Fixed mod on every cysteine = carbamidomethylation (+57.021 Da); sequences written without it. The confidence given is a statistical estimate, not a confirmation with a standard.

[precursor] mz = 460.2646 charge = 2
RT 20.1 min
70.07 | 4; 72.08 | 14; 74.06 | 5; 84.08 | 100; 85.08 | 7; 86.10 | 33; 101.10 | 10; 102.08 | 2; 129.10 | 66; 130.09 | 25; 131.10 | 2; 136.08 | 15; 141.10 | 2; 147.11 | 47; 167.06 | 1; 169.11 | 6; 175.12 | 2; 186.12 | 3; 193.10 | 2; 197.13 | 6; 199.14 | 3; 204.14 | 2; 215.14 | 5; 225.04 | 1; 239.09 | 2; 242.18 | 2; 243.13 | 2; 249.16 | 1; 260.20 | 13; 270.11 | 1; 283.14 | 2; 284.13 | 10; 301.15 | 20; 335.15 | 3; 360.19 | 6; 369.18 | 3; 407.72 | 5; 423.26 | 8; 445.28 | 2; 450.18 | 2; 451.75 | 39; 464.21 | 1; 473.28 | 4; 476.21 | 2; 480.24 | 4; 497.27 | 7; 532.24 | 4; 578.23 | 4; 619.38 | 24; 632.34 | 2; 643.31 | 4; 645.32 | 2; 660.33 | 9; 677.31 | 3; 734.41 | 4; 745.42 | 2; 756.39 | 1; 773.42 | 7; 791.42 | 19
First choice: KGDPVYLK (very high)
Calculated monoisotopic mass: 918.5175 Da | Error: -3.1 ppm | Bond coverage: 6 of 7 | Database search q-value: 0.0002 | Source protein: Aconitate hydratase A (acnA, P25516) | Protein positions: 578-585
Explained peaks:
147.11	y1 +K
260.20	y2 +L
423.26	y3 +Y
619.38	y5 +PV
734.41	y6 +D
791.42	y7 +G
301.15	b3 +KGD
497.27	b5 +PV
660.33	b6 +Y
773.42	b7 +L
129.10	y1-18
242.18	y2-18
283.14	b3-18
284.13	b3-17
480.24	b5-17
643.31	b6-17
756.39	b7-17
632.34	a6
451.75	prec-17^2
197.13	internal PV
270.11	internal GDP
360.19	internal PVY
369.18	internal GDPV
473.28	internal PVYL
70.07	Imm-P
72.08	Imm-V
84.08	Imm-K-17
86.10	Imm-L/I
136.08	Imm-Y
85.08	Imm-K-17+i

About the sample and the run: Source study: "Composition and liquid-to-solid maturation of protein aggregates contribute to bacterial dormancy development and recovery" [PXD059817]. The origin of the sample is Escherichia coli. Protein digestion was performed with trypsin. Run on Q Exactive HF.